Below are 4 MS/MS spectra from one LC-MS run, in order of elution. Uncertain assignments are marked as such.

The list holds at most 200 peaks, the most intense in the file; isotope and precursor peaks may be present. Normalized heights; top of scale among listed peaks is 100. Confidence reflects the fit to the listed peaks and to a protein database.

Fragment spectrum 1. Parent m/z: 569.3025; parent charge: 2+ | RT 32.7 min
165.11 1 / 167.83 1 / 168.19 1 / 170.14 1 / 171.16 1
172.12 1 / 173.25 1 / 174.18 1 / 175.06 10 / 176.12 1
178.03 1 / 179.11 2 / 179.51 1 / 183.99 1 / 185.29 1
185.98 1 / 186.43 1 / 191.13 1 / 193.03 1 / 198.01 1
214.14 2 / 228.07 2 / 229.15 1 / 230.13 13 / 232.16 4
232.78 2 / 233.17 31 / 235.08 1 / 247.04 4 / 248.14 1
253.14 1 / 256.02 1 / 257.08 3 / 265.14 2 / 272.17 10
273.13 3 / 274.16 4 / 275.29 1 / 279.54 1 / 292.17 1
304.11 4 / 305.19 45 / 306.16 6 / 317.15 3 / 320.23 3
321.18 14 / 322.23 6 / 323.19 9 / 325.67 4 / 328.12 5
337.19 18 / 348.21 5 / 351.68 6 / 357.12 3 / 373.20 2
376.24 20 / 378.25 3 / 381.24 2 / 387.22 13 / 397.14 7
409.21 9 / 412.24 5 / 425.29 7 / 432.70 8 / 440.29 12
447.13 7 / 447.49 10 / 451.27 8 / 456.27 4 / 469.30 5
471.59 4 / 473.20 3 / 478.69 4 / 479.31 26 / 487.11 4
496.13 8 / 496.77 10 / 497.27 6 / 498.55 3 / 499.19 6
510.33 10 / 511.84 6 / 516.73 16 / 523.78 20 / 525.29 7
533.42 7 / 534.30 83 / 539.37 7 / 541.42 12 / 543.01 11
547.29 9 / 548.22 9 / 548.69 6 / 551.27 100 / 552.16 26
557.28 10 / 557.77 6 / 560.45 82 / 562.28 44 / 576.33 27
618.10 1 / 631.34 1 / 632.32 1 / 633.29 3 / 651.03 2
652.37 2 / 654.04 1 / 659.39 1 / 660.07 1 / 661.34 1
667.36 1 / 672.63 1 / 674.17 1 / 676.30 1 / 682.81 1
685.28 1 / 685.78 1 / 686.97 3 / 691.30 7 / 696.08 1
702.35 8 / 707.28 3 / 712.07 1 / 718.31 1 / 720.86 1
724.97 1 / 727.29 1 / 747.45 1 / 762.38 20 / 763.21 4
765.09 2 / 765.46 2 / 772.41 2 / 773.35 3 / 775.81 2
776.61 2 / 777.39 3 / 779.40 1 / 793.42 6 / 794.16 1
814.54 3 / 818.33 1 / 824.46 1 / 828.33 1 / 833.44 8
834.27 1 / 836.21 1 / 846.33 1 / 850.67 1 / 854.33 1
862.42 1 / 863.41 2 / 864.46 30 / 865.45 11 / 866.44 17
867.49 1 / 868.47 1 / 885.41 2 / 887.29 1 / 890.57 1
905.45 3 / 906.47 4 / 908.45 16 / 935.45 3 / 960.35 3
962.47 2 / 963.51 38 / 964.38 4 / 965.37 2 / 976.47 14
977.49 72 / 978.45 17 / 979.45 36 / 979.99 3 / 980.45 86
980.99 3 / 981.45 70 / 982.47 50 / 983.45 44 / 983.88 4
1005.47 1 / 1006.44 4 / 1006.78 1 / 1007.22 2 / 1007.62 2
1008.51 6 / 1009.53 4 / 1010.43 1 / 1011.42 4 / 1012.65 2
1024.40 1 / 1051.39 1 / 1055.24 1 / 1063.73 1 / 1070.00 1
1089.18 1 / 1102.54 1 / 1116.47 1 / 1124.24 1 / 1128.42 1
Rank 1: [+304.2071]-AAEGC[+57.0215]AVR (confidence 90%)
Protein match: HTH cro/C1-type domain-containing protein (KY5_3966c, A0A291QBY4)
Protein positions: 128-135
Protein's organism: Streptomyces formicae
Measured neutral mass: 1136.590 Da
Order not fixed by the main ion series: none
Explained peaks: 175.06: y1; 274.16: y2; 562.28: y5; 691.30: y6; 762.38: y7; 376.24: b1; 576.33: b3; 633.29: b4; 793.42: b5; 864.46: b6; 963.51: b7; 337.19: y6-18^2; 348.21: a1; 560.45: prec-18^2; 763.21: y7 13C; 865.45: b6 13C; 964.38: b7 13C

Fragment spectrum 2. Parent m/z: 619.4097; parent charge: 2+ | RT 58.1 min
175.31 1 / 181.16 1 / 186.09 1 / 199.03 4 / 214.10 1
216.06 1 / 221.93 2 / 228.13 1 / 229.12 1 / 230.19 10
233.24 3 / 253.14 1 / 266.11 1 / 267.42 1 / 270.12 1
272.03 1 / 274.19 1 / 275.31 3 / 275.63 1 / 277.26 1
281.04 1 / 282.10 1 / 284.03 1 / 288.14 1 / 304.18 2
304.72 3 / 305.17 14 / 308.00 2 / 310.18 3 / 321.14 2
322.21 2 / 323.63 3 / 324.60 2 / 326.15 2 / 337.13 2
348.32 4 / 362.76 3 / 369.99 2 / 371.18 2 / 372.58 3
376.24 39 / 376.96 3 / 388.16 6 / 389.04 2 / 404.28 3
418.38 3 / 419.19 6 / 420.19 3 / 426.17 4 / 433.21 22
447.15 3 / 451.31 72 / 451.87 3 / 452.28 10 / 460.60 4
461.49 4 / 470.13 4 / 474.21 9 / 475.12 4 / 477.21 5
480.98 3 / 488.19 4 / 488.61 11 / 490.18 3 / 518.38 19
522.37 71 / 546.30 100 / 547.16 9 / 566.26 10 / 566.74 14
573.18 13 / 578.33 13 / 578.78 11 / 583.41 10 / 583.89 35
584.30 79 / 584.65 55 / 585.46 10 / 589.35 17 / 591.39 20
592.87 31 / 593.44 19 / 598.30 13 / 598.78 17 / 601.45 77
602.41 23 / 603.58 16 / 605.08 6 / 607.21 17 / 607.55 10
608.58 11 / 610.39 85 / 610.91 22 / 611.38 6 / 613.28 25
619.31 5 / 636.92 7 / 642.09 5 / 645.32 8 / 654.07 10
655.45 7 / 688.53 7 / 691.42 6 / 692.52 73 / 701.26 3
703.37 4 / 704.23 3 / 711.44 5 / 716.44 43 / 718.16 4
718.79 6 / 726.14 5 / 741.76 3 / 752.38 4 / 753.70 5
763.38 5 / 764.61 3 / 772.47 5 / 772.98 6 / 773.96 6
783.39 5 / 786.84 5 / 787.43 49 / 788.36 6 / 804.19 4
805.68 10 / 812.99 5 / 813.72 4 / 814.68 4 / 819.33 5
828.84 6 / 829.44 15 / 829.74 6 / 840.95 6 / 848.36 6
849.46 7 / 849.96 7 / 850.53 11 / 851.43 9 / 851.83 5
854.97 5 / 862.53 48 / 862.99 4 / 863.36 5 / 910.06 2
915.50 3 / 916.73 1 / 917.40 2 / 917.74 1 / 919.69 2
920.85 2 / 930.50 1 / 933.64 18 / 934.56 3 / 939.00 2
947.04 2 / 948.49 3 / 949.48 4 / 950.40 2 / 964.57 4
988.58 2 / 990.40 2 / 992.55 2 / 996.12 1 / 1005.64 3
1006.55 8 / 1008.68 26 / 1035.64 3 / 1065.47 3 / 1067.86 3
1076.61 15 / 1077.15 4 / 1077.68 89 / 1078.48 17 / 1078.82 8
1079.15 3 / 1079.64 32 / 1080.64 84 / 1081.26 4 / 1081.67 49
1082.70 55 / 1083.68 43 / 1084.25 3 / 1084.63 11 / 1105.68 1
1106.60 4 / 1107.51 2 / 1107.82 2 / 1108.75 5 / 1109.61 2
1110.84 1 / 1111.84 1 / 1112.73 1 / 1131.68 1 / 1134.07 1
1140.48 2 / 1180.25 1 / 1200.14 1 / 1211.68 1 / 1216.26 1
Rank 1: [+304.2071]-AGIAVAK[+304.2071] (confidence 30%); else none of these (confidence 70%)
Measured neutral mass: 1236.805 Da
Explained peaks: 451.31: y1; 522.37: y2; 692.52: y4; 862.53: y6; 376.24: b1; 433.21: b2; 546.30: b3; 716.44: b5; 787.43: b6; 348.32: a1; 518.38: a3; 589.35: a4; 610.39: prec-18^2; 547.16: b3 13C; 788.36: b6 13C

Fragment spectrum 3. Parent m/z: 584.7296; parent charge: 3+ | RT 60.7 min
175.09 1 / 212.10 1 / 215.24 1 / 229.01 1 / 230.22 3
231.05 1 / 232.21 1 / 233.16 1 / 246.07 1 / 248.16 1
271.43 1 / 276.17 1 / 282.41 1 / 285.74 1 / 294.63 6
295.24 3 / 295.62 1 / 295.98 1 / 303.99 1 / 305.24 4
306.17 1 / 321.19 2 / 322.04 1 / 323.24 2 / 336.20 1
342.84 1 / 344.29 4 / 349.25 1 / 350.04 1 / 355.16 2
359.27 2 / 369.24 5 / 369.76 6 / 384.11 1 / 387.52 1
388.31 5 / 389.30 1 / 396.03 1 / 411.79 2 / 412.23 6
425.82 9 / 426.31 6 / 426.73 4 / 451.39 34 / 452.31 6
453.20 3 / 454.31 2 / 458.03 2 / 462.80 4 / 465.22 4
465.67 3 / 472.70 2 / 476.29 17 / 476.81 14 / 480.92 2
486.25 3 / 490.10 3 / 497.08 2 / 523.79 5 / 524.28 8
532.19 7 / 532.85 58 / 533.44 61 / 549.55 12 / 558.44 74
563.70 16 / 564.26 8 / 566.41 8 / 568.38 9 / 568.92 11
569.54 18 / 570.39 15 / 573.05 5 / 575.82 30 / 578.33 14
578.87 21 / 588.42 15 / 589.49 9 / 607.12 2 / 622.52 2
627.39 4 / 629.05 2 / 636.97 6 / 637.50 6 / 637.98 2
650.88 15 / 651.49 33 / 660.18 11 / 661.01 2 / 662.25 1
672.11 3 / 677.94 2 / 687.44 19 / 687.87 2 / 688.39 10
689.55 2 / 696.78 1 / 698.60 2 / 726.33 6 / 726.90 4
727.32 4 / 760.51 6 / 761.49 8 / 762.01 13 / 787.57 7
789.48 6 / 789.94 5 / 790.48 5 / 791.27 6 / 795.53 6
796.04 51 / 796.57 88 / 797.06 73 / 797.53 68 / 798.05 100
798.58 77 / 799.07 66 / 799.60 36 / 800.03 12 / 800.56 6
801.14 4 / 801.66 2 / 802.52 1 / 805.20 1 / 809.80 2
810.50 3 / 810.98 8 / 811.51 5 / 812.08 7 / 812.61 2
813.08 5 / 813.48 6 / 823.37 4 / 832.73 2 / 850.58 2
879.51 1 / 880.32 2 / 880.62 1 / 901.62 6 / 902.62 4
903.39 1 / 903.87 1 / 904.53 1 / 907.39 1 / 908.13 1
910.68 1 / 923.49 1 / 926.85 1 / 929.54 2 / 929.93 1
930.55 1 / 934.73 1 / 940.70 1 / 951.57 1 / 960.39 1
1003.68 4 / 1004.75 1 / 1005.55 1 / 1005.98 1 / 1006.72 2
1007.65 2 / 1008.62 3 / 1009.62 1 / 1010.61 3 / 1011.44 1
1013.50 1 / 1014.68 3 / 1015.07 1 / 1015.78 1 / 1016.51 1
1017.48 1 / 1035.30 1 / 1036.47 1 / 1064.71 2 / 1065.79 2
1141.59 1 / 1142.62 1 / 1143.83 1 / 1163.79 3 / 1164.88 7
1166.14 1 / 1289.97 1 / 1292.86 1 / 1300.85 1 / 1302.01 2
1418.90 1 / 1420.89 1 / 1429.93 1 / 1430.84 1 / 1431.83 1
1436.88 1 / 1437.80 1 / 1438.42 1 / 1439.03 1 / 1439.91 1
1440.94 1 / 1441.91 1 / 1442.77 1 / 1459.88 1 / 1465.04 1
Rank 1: no peptide assigned
Measured neutral mass: 1751.167 Da

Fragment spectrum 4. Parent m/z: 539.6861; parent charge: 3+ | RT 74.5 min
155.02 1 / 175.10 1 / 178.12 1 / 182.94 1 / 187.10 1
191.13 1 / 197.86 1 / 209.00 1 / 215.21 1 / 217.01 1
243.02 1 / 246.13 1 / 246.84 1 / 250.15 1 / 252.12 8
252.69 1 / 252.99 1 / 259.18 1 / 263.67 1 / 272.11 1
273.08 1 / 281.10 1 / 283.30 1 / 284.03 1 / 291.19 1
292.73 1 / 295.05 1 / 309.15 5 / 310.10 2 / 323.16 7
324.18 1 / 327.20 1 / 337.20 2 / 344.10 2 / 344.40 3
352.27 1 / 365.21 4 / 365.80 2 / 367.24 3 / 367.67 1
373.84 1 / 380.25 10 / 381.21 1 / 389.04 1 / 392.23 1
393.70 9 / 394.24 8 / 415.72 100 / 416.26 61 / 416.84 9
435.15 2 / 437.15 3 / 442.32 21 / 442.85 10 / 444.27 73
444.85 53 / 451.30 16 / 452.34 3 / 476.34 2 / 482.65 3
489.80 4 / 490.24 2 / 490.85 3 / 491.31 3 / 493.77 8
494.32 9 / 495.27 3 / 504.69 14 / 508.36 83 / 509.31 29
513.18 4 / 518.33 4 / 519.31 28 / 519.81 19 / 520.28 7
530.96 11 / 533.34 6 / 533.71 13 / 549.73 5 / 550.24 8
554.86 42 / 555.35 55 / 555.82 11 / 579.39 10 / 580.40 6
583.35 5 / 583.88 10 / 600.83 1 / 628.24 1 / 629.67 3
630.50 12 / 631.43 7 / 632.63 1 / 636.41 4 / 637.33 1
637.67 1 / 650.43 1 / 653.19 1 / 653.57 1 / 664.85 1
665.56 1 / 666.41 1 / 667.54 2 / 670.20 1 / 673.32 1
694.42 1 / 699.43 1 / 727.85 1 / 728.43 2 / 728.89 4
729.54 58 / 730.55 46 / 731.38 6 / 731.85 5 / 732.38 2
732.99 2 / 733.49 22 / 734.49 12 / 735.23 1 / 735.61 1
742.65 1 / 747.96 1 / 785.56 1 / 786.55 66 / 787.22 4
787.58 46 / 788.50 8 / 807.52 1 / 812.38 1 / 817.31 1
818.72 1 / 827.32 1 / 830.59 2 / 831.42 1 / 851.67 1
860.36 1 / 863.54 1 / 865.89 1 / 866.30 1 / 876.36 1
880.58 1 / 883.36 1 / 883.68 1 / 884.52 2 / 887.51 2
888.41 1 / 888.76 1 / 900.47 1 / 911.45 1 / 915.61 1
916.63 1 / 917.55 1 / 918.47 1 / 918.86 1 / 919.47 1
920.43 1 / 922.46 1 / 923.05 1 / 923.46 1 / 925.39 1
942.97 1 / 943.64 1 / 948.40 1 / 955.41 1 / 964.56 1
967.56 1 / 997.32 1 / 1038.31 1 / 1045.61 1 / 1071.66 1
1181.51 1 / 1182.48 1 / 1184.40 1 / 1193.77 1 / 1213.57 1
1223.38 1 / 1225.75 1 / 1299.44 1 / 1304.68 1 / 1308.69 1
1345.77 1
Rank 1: [+304.2071]-IVLVGPPGAGK[+304.2071] via the M+1 peak (confidence 90%)
Measured neutral mass: 1616.036 Da (M+1 peak)
Order not fixed by the main ion series: I1-V2
Explained peaks: 451.30: y1; 508.36: y2; 579.39: y3; 636.41: y4; 733.49: y5; 367.24: y5^2; 415.72: y6^2; 444.27: y7^2; 493.77: y8^2; 550.24: y9^2; 630.50: b3; 729.54: b4; 786.55: b5; 393.70: b5^2; 442.32: b6^2; 519.31: b8^2; 555.35: b9^2; 583.35: b10^2; 533.71: prec-18^3; 452.34: y1 13C; 509.31: y2 13C; 637.33: y4 13C; 734.49: y5 13C

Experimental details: Organism: Streptomyces formicae. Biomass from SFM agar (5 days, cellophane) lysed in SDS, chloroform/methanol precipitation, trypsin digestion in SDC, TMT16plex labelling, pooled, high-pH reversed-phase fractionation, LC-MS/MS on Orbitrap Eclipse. Digestion of the proteins employed trypsin. The fragmentation method was CID, and the measurements were made on Orbitrap Eclipse. Fragments were measured at unit resolution, so match them within 0.5 m/z.